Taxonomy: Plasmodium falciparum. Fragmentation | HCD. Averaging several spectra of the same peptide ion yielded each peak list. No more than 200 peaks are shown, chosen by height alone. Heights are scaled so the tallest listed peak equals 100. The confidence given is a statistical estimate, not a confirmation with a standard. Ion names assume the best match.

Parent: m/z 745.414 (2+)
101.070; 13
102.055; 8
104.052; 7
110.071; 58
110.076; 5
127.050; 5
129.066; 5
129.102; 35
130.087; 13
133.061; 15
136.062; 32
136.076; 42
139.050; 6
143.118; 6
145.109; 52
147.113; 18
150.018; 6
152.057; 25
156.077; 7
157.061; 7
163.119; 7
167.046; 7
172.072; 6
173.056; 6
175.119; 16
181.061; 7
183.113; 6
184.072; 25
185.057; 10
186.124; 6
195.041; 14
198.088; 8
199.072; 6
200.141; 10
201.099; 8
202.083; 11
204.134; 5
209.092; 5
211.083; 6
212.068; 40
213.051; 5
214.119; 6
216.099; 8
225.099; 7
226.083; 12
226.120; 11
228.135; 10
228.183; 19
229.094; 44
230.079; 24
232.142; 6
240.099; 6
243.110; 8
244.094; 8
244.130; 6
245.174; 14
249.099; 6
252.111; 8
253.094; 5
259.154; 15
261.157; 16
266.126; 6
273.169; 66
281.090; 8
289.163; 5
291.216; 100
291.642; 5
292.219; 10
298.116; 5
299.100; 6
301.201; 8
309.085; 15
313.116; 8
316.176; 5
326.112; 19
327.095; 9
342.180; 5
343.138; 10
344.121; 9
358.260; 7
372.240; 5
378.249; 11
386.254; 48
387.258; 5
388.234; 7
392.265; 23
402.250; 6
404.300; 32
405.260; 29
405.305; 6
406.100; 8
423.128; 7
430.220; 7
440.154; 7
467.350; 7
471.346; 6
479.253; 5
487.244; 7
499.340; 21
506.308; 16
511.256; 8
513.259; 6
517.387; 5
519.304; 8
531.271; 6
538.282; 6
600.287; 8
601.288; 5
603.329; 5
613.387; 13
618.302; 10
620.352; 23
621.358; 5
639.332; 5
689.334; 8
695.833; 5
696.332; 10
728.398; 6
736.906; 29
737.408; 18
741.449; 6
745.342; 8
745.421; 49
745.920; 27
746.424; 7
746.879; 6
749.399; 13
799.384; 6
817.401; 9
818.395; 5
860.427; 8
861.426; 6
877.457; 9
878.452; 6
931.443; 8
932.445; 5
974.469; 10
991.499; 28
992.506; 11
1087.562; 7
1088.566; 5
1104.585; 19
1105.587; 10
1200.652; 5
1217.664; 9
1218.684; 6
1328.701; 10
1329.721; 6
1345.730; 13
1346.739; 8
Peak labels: 101.070 [imm(Q)], 102.055 [imm(E)], 145.109 [whole tag], 245.174 [a1], 273.169 [b1], 291.216 [y1], 292.219 [y1 isotope], 358.260 [a2], 386.254 [b2], 387.258 [b2 isotope], 392.265 [y2], 430.220 [y6-18^2+], 471.346 [a3], 487.244 [y7-18^2+], 499.340 [b3], 506.308 [y3], 603.329 [y4-17], 613.387 [b4], 620.352 [y4], 621.358 [y4 isotope], 736.906 [parent-17^2+], 737.408 [parent-17^2+ isotope], 741.449 [b5], 745.421 [parent^2+], 745.920 [parent^2+ isotope], 746.424 [parent^2+ 2nd isotope], 749.399 [y5], 860.427 [y6-17], 861.426 [y6-17 isotope], 877.457 [y6], 878.452 [y6 isotope], 974.469 [y7-17], 991.499 [y7], 992.506 [y7 isotope], 1087.562 [y8-17], 1088.566 [y8-17 isotope], 1104.585 [y8], 1105.587 [y8 isotope], 1200.652 [y9-17], 1217.664 [y9], 1218.684 [y9 isotope]
Match: (+144.10)-QIINQENNTK(+144.10) (confident)
Monoisotopic mass: 1488.8140 Da
Matched intensity: 39%
Cleavages seen: 9 of 9
Order taken from the database: none